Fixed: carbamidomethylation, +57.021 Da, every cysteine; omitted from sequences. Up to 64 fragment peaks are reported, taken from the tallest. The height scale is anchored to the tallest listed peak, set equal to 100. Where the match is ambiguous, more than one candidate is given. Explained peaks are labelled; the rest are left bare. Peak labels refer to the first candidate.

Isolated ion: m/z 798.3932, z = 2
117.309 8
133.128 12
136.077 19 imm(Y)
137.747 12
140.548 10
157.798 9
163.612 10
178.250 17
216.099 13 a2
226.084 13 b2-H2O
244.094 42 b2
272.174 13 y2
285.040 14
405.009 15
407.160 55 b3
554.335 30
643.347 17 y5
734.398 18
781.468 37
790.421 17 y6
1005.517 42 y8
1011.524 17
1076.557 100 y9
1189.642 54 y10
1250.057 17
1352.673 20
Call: NEYIATNFDQKPR
Match confidence: 99%
PTMs: none
Chemical formula: C70H106N20O23
Mass error: -1.3 ppm
Explained intensity: 61%
Bond coverage: 7 of 12
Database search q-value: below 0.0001
Source protein: Insulin-degrading enzyme (CELE_F44E7.4, O16249)
Position in protein: 553-565
Taxon: Caenorhabditis elegans
Observed mass: 1594.772 Da
Order not shown by the fragments: N1-E2, T6-N7, D9-K11, P12-R13

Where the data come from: Source species: Caenorhabditis elegans. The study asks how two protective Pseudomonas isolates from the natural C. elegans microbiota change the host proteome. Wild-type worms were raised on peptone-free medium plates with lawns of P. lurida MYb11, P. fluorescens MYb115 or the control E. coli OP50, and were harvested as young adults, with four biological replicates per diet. Conditions of this sample: material: whole body; genotype: wild type; treatment: Escherichia coli OP50 (control); time: 12 h post L4 (young adult); medium: peptone-free medium plates. Protease: trypsin. Run on Orbitrap Fusion Lumos, fragmented with HCD.